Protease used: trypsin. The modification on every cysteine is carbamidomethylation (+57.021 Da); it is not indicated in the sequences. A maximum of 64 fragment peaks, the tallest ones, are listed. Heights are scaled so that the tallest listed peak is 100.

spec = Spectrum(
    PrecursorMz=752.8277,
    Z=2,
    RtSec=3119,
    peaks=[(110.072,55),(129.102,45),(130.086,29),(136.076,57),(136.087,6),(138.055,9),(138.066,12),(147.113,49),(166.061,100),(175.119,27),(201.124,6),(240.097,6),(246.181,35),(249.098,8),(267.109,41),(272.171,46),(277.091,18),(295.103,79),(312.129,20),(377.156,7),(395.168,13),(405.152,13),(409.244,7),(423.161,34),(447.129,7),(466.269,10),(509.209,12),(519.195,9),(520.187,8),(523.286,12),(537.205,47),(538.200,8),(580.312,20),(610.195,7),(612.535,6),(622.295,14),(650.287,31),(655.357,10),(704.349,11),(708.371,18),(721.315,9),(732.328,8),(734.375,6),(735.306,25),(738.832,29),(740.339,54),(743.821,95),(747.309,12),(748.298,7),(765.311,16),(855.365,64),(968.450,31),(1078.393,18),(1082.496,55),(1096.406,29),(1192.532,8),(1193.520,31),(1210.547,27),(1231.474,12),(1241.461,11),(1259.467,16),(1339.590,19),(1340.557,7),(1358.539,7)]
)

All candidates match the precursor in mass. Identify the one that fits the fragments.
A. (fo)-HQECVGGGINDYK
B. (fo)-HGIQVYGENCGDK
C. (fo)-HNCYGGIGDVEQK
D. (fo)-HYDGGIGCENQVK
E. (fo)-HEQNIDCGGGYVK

Option: E; peptide: (fo)-HEQNIDCGGGYVK.

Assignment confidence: highly likely, 90%
Fragment ions: 110.072 imm H, 129.102 y1-H2O, 130.086 y1-NH3, 136.076 imm Y, 138.066 a1, 147.113 y1, 166.061 b1, 246.181 y2, 267.109 a2, 277.091 b2-H2O, 295.103 b2, 395.168 a3, 405.152 b3-H2O, 409.244 y3, 423.161 b3, 466.269 y4, 509.209 a4, 519.195 b4-H2O, 523.286 y5, 537.205 b4, 580.312 y6, 622.295 a5, 650.287 b5, 740.339 y7, 743.821 p-H2O^2, 747.309 b6-H2O, 765.311 b6, 855.365 y8, 968.450 y9, 1078.393 b10-H2O, 1082.496 y10, 1096.406 b10, 1192.532 y11-H2O, 1193.520 y11-NH3, 1210.547 y11, 1231.474 a11, 1241.461 b11-H2O, 1259.467 b11, 1339.590 y12, 1358.539 b12